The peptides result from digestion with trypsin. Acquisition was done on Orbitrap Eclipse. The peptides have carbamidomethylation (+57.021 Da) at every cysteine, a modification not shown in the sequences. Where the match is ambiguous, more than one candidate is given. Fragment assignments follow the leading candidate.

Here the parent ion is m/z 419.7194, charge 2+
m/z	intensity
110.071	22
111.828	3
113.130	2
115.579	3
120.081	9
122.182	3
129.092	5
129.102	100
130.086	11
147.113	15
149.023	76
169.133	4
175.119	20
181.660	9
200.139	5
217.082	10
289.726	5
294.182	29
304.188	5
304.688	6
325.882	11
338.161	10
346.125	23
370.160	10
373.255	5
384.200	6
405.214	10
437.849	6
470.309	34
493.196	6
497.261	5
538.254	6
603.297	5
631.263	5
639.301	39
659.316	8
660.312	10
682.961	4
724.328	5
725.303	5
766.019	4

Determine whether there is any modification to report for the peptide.
None.

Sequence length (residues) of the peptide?
It has 7 residues.

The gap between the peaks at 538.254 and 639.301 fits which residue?
The peaks are 101.047 apart, matching threonine (T) with residue mass 101.048.

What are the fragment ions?
Imm-F (120.081) | y1-H2O (129.102) | y1-NH3 (130.086) | y1 (147.113) | b2 (200.139) | y2 (294.182) | internal TDE (346.125) | y6 2+ (384.200) | y3-H2O (405.214) | internal TDEF (493.196) | y4 (538.254) | y5 (639.301)

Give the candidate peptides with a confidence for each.
* AKTDEFK	firm, 99%

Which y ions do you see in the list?
y1, y2, y4, y5 and y6.

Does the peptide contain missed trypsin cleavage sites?
1, namely after K2.